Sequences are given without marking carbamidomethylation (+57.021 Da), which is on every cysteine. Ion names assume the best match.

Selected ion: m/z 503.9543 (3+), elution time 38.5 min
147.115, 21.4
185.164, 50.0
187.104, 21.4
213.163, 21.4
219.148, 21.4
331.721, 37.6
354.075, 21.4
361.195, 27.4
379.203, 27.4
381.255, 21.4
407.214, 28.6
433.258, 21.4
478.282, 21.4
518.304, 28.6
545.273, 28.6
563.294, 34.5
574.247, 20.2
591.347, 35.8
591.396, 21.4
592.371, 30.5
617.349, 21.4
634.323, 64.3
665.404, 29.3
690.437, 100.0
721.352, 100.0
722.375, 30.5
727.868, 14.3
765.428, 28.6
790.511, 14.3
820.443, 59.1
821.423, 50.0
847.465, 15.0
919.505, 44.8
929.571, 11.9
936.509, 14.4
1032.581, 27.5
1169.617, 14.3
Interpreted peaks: 147.115 [y1], 563.294 [y5], 634.323 [y6], 721.352 [y7], 820.443 [y8], 919.505 [y9], 1032.581 [y10], 1169.617 [y11], 213.163 [b2], 478.282 [b4], 690.437 [b6], 187.104 [y2-NH3], 545.273 [y5-H2O], 929.571 [b9-H2O], 185.164 [a2]
Peptide call: VLQHLVVSAEMVGK (99%)
Modified residues: none
Chemical formula: C67H116N18O19S
Monoisotopic mass: 1508.8385 Da
Precursor mass error: +1.7 ppm
Explained intensity: 53%
Backbone bonds with an ion: 9 of 13
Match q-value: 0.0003

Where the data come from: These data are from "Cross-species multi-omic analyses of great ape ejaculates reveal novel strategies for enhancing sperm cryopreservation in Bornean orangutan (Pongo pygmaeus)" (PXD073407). The study covers Pan troglodytes and Pongo pygmaeus. Conditions of this sample: material: sperm cells. The peptides result from digestion with trypsin. The spectra were recorded on Orbitrap Fusion.